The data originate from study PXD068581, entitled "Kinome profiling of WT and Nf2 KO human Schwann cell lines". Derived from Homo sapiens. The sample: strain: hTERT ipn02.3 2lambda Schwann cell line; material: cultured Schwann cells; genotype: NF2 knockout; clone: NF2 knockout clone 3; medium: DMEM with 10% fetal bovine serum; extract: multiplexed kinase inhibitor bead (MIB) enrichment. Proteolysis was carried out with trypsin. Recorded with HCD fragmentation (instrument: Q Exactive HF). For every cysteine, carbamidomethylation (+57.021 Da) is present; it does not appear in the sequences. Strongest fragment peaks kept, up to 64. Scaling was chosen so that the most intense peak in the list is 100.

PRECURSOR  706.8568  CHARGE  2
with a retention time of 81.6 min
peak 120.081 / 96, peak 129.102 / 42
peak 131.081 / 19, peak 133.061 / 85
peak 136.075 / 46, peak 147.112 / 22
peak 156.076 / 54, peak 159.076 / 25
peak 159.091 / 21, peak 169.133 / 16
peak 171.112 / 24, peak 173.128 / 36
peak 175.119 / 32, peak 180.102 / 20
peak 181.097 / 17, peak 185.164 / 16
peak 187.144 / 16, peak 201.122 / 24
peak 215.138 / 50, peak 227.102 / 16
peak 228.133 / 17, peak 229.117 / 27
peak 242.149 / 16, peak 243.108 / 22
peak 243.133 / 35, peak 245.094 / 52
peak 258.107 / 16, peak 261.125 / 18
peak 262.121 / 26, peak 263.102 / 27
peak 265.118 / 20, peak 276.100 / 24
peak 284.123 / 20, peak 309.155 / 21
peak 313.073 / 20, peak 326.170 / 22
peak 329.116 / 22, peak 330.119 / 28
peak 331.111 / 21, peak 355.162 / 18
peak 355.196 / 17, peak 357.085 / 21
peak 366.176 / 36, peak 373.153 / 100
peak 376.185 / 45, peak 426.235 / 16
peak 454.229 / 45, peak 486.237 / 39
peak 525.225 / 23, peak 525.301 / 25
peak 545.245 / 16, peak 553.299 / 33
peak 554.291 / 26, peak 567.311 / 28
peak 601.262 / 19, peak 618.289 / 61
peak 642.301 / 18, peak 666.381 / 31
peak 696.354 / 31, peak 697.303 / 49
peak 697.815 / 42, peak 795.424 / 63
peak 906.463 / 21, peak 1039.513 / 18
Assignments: 133.061 (y1 +N) | 618.289 (y5) | 171.112 (b2 +VA) | 228.133 (b3 +G) | 454.229 (b5 +PE) | 553.299 (b6 +V) | 666.381 (b7 +L) | 795.424 (b8 +E) | 1039.513 (b10 +PM(ox)) | 229.117 (y2-NH3) | 554.291 (y5-CH4SO) | 601.262 (y5-NH3) | 426.235 (a5) | 525.301 (a6) | 284.123 (int. GPE) | 326.170 (int. PEV) | 355.162 (int. AGPE) | 373.153 (int. PM(ox)Q) | 486.237 (int. PM(ox)QL)
Match: VAGPEVLEPM(ox)QLN
Match confidence: near certain
Mods: oxidation on M10 | Calculated monoisotopic mass: 1411.7017 Da | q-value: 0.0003 | Protein: Serine/threonine-protein kinase Nek9 (NEK9, Q8TD19) | Location: 463-475 | Species: Homo sapiens | Precursor neutral mass: 1411.699 Da | Order taken from the database: V1-A2, P4-E5, P9-M10, Q11-L12